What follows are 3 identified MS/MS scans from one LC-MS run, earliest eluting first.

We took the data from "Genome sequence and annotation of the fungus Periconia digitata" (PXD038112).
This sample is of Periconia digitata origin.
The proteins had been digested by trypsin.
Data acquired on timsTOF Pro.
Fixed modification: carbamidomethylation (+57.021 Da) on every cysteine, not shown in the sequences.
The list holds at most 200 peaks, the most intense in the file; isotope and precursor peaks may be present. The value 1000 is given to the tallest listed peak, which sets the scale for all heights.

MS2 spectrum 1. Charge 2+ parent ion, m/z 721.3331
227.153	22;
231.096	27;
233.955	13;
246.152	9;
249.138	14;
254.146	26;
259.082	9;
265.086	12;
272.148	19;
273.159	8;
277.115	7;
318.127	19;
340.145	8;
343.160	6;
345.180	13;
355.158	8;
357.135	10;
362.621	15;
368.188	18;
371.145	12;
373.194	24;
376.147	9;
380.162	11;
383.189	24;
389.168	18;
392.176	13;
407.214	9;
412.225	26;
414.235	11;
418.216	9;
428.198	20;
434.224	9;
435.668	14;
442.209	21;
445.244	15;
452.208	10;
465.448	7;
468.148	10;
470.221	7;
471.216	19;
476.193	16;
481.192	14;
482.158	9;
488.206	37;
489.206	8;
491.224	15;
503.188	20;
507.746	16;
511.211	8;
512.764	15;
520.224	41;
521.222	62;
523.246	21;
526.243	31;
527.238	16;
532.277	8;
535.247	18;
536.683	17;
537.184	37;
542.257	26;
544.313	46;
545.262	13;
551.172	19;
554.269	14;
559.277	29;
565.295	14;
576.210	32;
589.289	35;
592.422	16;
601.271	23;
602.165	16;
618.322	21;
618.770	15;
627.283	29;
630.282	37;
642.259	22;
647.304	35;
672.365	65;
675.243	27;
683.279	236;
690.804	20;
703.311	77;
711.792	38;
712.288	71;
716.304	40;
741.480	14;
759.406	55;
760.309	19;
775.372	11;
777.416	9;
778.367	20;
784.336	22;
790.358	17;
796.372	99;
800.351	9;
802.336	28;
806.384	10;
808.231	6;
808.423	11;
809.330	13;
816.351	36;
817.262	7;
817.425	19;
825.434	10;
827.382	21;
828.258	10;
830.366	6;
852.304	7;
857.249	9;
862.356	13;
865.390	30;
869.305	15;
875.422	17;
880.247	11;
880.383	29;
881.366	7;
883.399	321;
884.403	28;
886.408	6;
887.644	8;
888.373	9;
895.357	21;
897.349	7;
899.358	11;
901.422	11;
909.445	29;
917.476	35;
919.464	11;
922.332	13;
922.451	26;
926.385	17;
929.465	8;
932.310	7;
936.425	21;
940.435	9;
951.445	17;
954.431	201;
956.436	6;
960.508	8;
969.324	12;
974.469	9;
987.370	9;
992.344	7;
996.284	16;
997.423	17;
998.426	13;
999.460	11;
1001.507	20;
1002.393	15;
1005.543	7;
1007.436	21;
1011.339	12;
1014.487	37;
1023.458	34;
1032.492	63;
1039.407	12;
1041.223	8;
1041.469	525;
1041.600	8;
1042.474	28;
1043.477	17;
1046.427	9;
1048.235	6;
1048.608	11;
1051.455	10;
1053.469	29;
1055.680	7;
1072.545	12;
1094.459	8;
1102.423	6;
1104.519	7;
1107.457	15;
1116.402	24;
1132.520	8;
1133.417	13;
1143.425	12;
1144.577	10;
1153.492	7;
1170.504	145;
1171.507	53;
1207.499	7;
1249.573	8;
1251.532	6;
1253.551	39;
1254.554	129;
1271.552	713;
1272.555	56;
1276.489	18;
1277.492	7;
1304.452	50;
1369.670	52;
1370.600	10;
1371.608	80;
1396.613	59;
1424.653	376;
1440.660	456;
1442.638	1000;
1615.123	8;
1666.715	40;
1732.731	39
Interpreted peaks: y4 520.224, y5 683.279, y6 796.372, y7 883.399, y7(2+) 442.209, y8 954.431, y9 1041.469, y10 1170.504, y11 1271.552, y12 1370.600, b6 559.277, b9 922.451, y4-NH3 503.188, y6-H2O 778.367, y7-H2O 865.390, y8-H2O 936.425, y9-H2O 1023.458, y10-NH3 1153.492, y11-H2O 1253.551, y11-NH3 1254.554, y11-H2O(2+) 627.283, b3-H2O 254.146, b4-H2O 383.189, b5-H2O 470.221, TE internal 231.096, TES internal 318.127, TESA internal 389.168, LYDE internal 521.222, YDEE internal 537.184, y7 13C 884.403, y9 13C 1042.474, y9 13C2 1043.477, y10 13C 1171.507, y11 13C 1272.555
Call: AVTESASLYDEEK (99%)
Modified residues: none; Molecular formula: C61H96N14O26; Theoretical neutral mass: 1440.6620 Da; Intensity explained: 39%; Bonds covered: 9 of 12; From protein: BRO domain-containing protein 1 (PDIGIT_LOCUS10286, A0A9W4XX71); Residues: 378-390; Stretches of unproven order: D10-K13

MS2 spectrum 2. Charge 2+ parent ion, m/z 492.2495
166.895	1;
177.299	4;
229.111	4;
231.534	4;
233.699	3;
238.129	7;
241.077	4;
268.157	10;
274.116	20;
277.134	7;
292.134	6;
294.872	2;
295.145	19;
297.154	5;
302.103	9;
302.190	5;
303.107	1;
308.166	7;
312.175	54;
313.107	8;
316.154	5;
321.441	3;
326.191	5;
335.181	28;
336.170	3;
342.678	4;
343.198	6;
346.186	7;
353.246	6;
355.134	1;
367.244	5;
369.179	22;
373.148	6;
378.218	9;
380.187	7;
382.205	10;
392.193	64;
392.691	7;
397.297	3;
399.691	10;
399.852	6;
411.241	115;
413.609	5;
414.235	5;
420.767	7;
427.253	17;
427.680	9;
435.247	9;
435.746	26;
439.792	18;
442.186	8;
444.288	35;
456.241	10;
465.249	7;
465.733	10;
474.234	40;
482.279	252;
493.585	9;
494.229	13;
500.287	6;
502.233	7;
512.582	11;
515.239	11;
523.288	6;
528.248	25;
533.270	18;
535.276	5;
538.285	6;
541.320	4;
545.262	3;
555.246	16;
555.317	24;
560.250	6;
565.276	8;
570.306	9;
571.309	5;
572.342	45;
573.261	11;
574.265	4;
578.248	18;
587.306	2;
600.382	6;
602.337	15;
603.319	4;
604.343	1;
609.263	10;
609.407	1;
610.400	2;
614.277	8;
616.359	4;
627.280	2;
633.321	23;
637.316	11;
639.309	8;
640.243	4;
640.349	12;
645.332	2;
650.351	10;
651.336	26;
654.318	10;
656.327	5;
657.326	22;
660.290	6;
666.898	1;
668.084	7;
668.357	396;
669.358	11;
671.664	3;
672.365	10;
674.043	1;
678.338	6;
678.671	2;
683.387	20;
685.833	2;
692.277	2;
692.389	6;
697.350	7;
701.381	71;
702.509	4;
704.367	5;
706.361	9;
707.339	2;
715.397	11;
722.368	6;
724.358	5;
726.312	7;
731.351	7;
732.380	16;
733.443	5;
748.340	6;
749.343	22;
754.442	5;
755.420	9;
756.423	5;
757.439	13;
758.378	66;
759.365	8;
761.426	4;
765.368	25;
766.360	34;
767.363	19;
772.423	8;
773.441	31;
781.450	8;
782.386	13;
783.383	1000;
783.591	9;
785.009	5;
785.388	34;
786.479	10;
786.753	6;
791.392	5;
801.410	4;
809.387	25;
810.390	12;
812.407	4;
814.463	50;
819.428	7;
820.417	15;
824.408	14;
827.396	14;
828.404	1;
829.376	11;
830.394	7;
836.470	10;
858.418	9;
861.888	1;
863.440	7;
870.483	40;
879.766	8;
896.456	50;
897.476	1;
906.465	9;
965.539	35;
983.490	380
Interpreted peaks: y2 312.175, y3 411.241, y4 482.279, y5 668.357, y6 783.383, y6(2+) 392.193, b5 573.261, b7 809.387, y2-NH3 295.145, y4-NH3 465.249, y5-NH3 651.336, y6-H2O 765.368, y6-NH3 766.360, b5-H2O 555.246, b6-H2O 654.318, precursor 983.490, DWA internal 373.148, y6(2+) 13C 392.691, b5 13C 574.265, y5 13C 669.358, y6-NH3 13C 767.363, b7 13C 810.390
Call: SLDWAVHR (99%)
Modified residues: none; Molecular formula: C44H66N14O12; Theoretical neutral mass: 982.4985 Da; Intensity explained: 61%; Bonds covered: 6 of 7; From protein: NADH dehydrogenase [ubiquinone] 1 beta subcomplex subunit 9 (PDIGIT_LOCUS12071, A0A9W4UMY6); Residues: 18-25; Stretches of unproven order: S1-L2

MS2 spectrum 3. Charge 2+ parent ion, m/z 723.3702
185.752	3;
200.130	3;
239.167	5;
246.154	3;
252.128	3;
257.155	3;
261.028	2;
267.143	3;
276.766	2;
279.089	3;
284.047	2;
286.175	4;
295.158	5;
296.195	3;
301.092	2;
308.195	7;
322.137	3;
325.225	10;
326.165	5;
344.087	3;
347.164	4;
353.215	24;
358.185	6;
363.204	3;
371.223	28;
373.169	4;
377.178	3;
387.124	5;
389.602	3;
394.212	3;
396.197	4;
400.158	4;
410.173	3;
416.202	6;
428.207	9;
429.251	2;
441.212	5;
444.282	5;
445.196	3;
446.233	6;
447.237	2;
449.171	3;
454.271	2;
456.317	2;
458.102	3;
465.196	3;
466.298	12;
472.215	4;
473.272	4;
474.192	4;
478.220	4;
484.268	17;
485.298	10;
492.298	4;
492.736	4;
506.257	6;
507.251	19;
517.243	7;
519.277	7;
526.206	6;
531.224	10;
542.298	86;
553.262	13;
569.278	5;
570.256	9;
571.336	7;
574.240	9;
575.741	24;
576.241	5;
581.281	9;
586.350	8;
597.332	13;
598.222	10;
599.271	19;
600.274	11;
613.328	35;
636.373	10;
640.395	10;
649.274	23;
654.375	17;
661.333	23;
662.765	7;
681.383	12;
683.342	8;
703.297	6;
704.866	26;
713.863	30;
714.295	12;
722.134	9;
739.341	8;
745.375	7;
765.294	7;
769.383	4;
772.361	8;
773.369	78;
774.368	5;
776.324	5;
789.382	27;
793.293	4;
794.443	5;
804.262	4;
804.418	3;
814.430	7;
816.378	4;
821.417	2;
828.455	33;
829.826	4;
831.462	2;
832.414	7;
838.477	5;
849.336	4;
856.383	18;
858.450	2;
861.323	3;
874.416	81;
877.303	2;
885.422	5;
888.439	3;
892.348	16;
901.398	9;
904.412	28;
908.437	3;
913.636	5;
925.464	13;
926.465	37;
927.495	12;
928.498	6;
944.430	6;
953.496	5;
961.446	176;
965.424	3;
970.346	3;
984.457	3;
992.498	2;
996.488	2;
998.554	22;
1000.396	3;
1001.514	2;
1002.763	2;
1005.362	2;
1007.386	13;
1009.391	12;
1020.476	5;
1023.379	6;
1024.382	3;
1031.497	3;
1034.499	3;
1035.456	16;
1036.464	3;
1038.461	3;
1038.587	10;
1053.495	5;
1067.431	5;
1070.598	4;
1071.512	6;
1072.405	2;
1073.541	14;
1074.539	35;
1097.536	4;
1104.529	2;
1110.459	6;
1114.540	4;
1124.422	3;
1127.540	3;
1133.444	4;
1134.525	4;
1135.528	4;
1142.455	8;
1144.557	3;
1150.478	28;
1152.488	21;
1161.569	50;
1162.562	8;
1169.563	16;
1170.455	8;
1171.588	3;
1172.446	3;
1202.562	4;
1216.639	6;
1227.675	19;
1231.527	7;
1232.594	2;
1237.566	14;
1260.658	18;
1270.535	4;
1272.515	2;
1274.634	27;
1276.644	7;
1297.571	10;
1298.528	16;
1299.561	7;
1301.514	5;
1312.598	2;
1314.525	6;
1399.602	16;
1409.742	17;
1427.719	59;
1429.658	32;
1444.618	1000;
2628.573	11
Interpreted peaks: y2 246.154, y5 542.298, y6 613.328, y7 773.369, y8 874.416, y9 961.446, y10 1074.539, y11 1161.569, y11(2+) 581.281, y12 1274.634, b4 371.223, b6 571.336, b8 832.414, y9-NH3 944.430, y9-H2O(2+) 472.215, y11-NH3 1144.557, b4-H2O 353.215, b5-H2O 466.298, b7-H2O 654.375, precursor-H2O(2+) 713.863, y7 13C 774.368
Call: GIISLSTCAPAQAR selected as M+1 (90%)
Modified residues: only the fixed ones; Molecular formula: C60H105N19O20S; Theoretical neutral mass: 1443.7504 Da; Intensity explained: 23%; Bonds covered: 9 of 13; From protein: Multifunctional tryptophan biosynthesis protein (PDIGIT_LOCUS5754, A0A9W4UBP5); Residues: 315-328; Stretches of unproven order: G1-I2, P10-Q12, A13-R14